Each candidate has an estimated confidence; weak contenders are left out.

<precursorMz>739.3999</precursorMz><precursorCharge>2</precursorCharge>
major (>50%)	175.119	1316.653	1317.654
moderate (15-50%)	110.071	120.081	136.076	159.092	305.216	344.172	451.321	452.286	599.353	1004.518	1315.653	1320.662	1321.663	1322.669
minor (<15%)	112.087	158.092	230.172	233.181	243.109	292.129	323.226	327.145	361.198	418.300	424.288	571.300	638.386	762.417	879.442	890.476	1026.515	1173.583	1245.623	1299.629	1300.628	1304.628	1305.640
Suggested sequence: (+304.21)-FFYQNIWR
Confidence: 0.99
Mods: a TMTpro tag on the N-terminus
Calculated monoisotopic mass: 1476.7839 Da
Error: +0.9 ppm
Backbone bonds with an ion: 7 of 7
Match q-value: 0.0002
Source protein: SHC SH2 domain-binding protein 1 (SHCBP1, Q8NEM2)
Position in protein: 200-207
Neutral mass: 1476.785 Da
Interpreted peaks:
ion	m/z
imm R-NH3	112.087
imm F	120.081
imm Y	136.076
y1-NH3	158.092
imm W	159.092
y1	175.119
intact tag	305.216
y2-NH3	344.172
y2	361.198
a1	424.288
b1	452.286
y4-NH3	571.300
b2	599.353
b3	762.417
y6	879.442
b4	890.476
b5	1004.518
y7	1026.515

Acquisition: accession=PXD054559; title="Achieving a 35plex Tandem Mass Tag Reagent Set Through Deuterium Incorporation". The sample originates from Homo sapiens. Experimental condition: material: cells. Proteolysis: trypsin. Fragmentation was done with HCD.